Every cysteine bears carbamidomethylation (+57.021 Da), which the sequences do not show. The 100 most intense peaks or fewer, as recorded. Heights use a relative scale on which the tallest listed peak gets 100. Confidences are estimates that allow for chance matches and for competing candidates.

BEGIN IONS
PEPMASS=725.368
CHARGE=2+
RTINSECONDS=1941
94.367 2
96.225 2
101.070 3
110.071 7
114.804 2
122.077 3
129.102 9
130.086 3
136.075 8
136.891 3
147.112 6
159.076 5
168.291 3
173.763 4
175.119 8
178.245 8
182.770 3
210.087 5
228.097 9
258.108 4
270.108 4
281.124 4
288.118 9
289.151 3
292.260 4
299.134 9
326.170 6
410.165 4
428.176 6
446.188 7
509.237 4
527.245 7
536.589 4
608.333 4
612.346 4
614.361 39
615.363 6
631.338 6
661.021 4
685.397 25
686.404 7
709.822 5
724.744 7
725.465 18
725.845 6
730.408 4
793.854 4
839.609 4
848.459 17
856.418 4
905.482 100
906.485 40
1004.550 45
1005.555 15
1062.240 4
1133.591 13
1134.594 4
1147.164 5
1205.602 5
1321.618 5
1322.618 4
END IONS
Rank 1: GTSAEVGYAPLQTR
Confidence in the match: 0.99
Chemical formula: C62H100N18O22 | Calculated mass: 1448.7260 Da | Intensity explained: 68% | Backbone bonds with an ion: 8 of 13 | Residues whose order the peaks leave open: G1-T2, S3-A4, P10-T13
Peak identities:
  101.07 Imm-Q
  136.08 Imm-Y
  159.08 b2+
  175.12 y1+
  228.10 b3-H2O+
  270.11 int. SAE-H2O
  288.12 int. SAE
  299.13 b4-H2O+
  428.18 b5-H2O+
  446.19 b5+
  527.25 b6-H2O+
  614.36 y5+
  615.36 y5+ iso1
  685.40 y6+
  686.40 y6+ iso1
  848.46 y7+
  905.48 y8+
  906.49 y8+ iso1
  1004.55 y9+
  1005.56 y9+ iso1
  1133.59 y10+
  1134.59 y10+ iso1

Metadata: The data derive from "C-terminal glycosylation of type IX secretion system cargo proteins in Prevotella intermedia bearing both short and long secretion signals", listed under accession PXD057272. The sample was obtained from Prevotella intermedia ATCC 25611 = DSM 20706. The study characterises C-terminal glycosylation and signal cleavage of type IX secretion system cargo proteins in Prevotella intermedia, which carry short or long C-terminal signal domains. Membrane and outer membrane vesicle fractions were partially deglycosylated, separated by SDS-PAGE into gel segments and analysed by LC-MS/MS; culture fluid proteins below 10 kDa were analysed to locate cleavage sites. Experimental condition: strain: ATCC 25611; medium: brain-heart infusion and tryptic soy broth with hemin, vitamin K and cysteine; time: 24 h growth. Proteins were proteolysed with trypsin. Fragmentation: HCD; instrument: Orbitrap Fusion Lumos.